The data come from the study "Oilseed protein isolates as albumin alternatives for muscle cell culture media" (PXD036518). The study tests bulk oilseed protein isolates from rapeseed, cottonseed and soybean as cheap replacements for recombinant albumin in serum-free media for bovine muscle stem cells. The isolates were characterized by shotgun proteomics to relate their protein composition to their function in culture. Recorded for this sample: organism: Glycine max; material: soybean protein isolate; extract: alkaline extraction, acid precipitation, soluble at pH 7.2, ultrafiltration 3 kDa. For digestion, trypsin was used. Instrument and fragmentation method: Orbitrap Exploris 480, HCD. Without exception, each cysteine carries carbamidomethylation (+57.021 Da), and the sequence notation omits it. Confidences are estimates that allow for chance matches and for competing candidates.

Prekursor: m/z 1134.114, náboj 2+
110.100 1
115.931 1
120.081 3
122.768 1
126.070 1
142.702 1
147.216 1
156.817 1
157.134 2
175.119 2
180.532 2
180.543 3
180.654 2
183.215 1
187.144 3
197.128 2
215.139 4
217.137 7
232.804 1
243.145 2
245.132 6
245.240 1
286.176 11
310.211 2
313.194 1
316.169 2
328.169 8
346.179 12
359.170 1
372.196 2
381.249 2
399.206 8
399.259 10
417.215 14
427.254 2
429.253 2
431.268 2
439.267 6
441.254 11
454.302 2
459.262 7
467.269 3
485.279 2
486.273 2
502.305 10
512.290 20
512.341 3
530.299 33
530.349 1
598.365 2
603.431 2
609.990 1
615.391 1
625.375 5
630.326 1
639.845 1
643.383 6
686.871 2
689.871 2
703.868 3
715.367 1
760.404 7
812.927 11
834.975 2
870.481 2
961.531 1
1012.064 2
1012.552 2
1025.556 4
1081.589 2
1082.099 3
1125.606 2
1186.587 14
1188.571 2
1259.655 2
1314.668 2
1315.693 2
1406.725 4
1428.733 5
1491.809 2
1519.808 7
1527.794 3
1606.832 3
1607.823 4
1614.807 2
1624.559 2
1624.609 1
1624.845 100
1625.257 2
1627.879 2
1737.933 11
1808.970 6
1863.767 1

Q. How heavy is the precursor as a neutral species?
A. The neutral mass is 2266.213 Da, from (m/z − 1.00728) × 2.

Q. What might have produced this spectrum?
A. MITLAIPVNKPGRFESFFLS
P(correct): 99%

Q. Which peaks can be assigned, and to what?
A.
imm(F)	120.081
IT-CO internal	187.144
PV internal	197.128
IT internal	215.139
a2	217.137
NK internal	243.145
b2	245.132
TLA internal	286.176
IPV internal	310.211
b3-H2O	328.169
b3	346.179
AIPV internal	381.249
ITLA internal	399.259
a4	431.268
PVNK internal	439.267
b4-H2O	441.254
b4	459.262
a5	502.305
b5-H2O	512.290
b5	530.299
a6	615.391
b6-H2O	625.375
b6	643.383
y14++	812.927
y17++	961.531
y18++	1012.064
b19++	1081.589
b19++ 13C	1082.099
precursor-NH3++	1125.606
y10	1186.587
y11	1314.668
y12	1428.733
y13	1527.794
y14-H2O	1606.832
y14-NH3	1607.823
y14	1624.845
y15	1737.933
y16	1808.970